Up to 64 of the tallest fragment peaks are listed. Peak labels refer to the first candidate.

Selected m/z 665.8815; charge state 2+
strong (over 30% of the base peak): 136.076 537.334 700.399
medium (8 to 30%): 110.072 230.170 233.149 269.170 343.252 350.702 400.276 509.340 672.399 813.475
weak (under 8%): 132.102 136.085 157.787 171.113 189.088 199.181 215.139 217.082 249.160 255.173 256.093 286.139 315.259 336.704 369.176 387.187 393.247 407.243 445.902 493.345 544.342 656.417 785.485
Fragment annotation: y1 +L (132.10); y2 +T (233.15); b1 +[TMT6plex]-I (343.25); b2 +G (400.28); b3 +H (537.33); b4 +Y (700.40); b5 +I (813.48); b5++ (407.24); y2-H2O (215.14); y4-H2O (387.19); a1 (315.26); a3 (509.34); a4 (672.40); a5 (785.49); int. LG (171.11); int. DT-CO (189.09); int. DT (217.08); int. LGD (286.14); imm H (110.07); imm Y (136.08); cleaved tag (230.17)
Peptide call: [TMT6plex]-IGHYILGDTL
Estimated probability: 0.99
Modifications: a TMT 6/10/11-plex tag on the N-terminus
Chemical formula: C59[13C]4H100N13[15N]O17
Calculated mass: 1329.7495 Da
Matched intensity: 86%
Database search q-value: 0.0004
Organism: Homo sapiens
Precursor neutral mass: 1329.748 Da
Cleavage: one end was not made by the enzyme

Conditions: The analysed material came from Homo sapiens. Digestion protease: trypsin.